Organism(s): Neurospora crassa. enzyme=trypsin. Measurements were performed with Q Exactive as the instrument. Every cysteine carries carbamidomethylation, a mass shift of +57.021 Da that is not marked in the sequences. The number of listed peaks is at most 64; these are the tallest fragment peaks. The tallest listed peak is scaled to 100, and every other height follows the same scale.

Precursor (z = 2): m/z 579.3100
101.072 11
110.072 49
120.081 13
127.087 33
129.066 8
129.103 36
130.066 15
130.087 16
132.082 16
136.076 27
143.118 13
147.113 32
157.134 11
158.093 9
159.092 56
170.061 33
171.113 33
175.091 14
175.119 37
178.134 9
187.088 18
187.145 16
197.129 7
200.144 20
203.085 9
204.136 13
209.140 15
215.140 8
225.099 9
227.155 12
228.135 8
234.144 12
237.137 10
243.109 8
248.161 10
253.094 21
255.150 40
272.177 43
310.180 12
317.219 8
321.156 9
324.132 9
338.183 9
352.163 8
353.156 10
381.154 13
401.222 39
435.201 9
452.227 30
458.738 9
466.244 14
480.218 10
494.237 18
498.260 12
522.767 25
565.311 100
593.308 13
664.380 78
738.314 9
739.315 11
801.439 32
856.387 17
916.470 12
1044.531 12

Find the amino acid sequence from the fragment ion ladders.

The precursor sits at m/z 579.3100 with charge 2+, so the neutral mass is 1156.605 Da.

y series | from C-terminus | start H2O + H+ (19.018):
y1 175.119: +156.101 = R
y2 338.183: +163.064 = Y
y3 452.227: +114.044 = N
y4 565.311: +113.084 = L/I
y5 664.380: +99.069 = V
y6 801.439: +137.059 = H
y7 916.470: +115.031 = D
y(n) 1044.531: +128.061 = perhaps Q, or A + G (order unknown)
MH+ minus the last y ion: 113.08 = L/I

b ions, from the N-terminus, starting at a proton (1.007):
b2 171.113: +170.106 = perhaps A + V, or G + L/I (order unknown)
b(n) 494.237: +323.124 = perhaps H + W (order unknown)
b(n) 593.308: +99.071 = V

From b 171.113, y 1044.531 and the neutral mass: 57.02 = G
From b 171.113, y 916.470 and the neutral mass: 71.04 = A

The spectrum is assigned to LGADHVINYR, calculated mass 1156.599 Da. Note that the steps do not separate L from I.

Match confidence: high, 99%
Peak annotations: 175.119 (y1) | 338.183 (y2) | 452.227 (y3) | 565.311 (y4) | 664.380 (y5) | 801.439 (y6) | 401.222 (y6^2) | 916.470 (y7) | 458.738 (y7^2) | 1044.531 (y9) | 522.767 (y9^2) | 171.113 (b2) | 494.237 (b5) | 593.308 (b6) | 158.093 (y1-NH3) | 321.156 (y2-NH3) | 435.201 (y3-NH3) | 143.118 (a2) | 466.244 (a5) | 101.072 (int(GA-CO)) | 129.066 (int(GA)) | 209.140 (int(HV-CO)) | 225.099 (int(DH-CO)) | 228.135 (int(IN)) | 237.137 (int(HV)) | 253.094 (int(DH)) | 324.132 (int(ADH)) | 352.163 (int(DHV)) | 381.154 (int(GADH)) | 110.072 (immonium H) | 136.076 (immonium Y)